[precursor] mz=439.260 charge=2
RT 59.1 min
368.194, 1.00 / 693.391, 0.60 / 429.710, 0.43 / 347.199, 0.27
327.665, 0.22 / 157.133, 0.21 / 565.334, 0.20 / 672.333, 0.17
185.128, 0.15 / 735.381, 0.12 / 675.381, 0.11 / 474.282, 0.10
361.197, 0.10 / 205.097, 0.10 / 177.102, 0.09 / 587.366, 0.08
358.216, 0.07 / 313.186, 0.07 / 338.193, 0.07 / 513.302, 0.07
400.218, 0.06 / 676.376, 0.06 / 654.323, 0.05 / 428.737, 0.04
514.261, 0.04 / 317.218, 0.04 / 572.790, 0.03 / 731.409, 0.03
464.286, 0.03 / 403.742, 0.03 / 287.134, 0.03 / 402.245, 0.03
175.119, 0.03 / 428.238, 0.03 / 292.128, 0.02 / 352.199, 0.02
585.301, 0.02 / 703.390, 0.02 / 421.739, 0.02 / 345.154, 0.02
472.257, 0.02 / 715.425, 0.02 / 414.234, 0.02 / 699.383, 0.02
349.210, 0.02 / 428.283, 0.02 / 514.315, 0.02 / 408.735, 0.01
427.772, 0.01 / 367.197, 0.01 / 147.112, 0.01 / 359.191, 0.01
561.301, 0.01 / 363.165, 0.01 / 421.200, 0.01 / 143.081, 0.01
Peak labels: 147.112 [y1] | 157.133 [a2] | 185.128 [b2] | 313.186 [b3] | 317.218 [y3] | 338.193 [y6-H2O++] | 347.199 [y6++] | 403.742 [y7++] | 414.234 [b4] | 464.286 [y4] | 561.301 [b5] | 565.334 [y5] | 675.381 [y6-H2O] | 693.391 [y6] | 731.409 [b7]
Suggested sequence: ALQTFGLK
ID confidence: very high, 99%
Elemental formula: C41H68N10O11; Cleavages seen: 6 of 7; Residues whose order the peaks leave open: G6-L7

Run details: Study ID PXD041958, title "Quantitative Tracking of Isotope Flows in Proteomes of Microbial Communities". Proteins were digested with trypsin. Instrument: LTQ Orbitrap Velos; fragmentation: CID.